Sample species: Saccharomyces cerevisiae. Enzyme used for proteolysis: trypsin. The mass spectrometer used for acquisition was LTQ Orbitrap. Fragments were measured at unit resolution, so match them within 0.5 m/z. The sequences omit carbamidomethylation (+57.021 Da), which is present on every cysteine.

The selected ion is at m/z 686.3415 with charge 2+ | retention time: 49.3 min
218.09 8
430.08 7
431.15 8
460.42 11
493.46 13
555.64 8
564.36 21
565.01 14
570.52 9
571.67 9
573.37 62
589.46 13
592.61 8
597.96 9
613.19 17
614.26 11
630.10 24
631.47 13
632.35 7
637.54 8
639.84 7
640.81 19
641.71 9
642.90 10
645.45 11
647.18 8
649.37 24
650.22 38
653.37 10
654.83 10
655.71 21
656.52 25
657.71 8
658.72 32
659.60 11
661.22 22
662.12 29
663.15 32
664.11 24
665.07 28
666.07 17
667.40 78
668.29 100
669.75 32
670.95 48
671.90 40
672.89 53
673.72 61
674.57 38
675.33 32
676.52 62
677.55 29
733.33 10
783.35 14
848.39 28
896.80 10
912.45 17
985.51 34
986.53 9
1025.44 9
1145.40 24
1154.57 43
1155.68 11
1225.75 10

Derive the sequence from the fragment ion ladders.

Precursor m/z 686.3415, charge 2+, neutral mass 1370.668 Da.

y fragments, read from the C-terminus, starting with one water and one proton (19.018):
y2 218.09: +199.07 = a gap consistent with A + K/Q
y4 460.42: +242.33 = a gap consistent with E + L/I, or K/Q + N
y5 589.46: +129.04 = E
y7 848.39: +258.93 = a gap consistent with C(+57.02) + V, or K/Q + M
y8 985.51: +137.12 = H
y9 1145.40: +159.89 = C(+57.02)
Gap between the last y ion and the whole peptide (MH+): 226.28 = a gap consistent with E + P, or L/I + L/I

b series from the N-terminal end, starting value H+ (1.007):
b(n) 783.35: +782.34 = unidentified residues
b(n) 912.45: +129.10 = E
b(n) 1025.44: +112.99 = L/I
b(n) 1154.57: +129.13 = E
b(n) 1225.75: +71.18 = A
Between the last b ion and the whole peptide (MH+ - H2O): 127.92 = K/Q

Together the steps give <gap 226.28>CH<gap 258.93>ELEA(K/Q), with each open stretch written as its mass. Mass does not tell L from I, so L stands for either.

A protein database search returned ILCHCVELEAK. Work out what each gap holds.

The gap of 226.28 is IL, calculated 226.168.
The gap of 258.93 is C(cam)V, calculated 259.099.
Calculated mass 1370.669 Da; observed 1370.668 Da.

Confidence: 99%
Assigned peaks:
218.09  y2
460.42  y4
589.46  y5
848.39  y7
985.51  y8
493.46  y8^2+
1145.40  y9
573.37  y9^2+
630.10  y10^2+
783.35  b6
912.45  b7
1025.44  b8
1154.57  b9
1225.75  b10
986.53  y8 M+1
1155.68  b9 M+1